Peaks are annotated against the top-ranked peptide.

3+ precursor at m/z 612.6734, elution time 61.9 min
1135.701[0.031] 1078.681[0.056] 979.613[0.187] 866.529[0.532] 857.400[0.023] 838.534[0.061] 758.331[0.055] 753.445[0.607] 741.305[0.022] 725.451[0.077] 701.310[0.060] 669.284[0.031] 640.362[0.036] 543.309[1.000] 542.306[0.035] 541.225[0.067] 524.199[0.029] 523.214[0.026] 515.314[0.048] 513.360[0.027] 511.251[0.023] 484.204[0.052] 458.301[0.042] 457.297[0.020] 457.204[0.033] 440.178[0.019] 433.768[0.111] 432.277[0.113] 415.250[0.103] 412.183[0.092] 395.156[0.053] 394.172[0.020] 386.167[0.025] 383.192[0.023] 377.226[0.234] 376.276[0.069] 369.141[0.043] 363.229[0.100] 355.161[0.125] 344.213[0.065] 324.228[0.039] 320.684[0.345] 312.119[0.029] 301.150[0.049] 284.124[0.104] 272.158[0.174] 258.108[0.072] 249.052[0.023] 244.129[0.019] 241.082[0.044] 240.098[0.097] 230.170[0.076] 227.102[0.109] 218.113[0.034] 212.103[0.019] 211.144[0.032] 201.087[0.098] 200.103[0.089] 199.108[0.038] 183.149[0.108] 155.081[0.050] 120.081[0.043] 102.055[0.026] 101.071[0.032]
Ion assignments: 101.071 -> imm(Q); 102.055 -> imm(E); 155.081 -> internal GP; 183.149 -> internal PL-CO; 199.108 -> internal PE-CO; 200.103 -> y2-H2O; 201.087 -> y2-NH3; 211.144 -> internal PL; 218.113 -> y2; 227.102 -> internal PE; 230.170 -> tag ion; 240.098 -> internal EQ-H2O; 258.108 -> internal EQ; 284.124 -> internal GPE; 324.228 -> internal PLL; 344.213 -> b1; 355.161 -> internal PEQ; 383.192 -> internal VGPE; 386.167 -> internal QEQ; 412.183 -> internal GPEQ; 415.250 -> b2; 457.204 -> y4-H2O; 484.204 -> internal PEQE; 515.314 -> a3; 543.309 -> b3; 640.362 -> b4; 701.310 -> y6; 725.451 -> a5; 741.305 -> y7-NH3; 753.445 -> b5; 758.331 -> y7; 838.534 -> a6; 857.400 -> y8; 866.529 -> b6; 979.613 -> b7; 1078.681 -> b8; 1135.701 -> b9
Ranking: {"[+229.1629]-NAQPLLLVGPEQEQA": "99%"}
Chemical formula: C78[13C]4H135N20[15N]O26; Calculated monoisotopic mass: 1834.9992 Da; Intensity explained: 71%; Organism: Mus musculus; Neutral mass: 1834.998 Da; Order not fixed by the main ion series: P10-E13, Q14-A15

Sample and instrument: Species of origin: Mus musculus. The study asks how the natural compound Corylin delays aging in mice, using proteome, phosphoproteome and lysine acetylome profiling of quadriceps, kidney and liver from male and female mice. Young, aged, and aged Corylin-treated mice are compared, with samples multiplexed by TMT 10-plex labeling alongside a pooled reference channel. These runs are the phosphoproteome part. Enzymatic digestion was performed using trypsin. MS used: Orbitrap Fusion Lumos.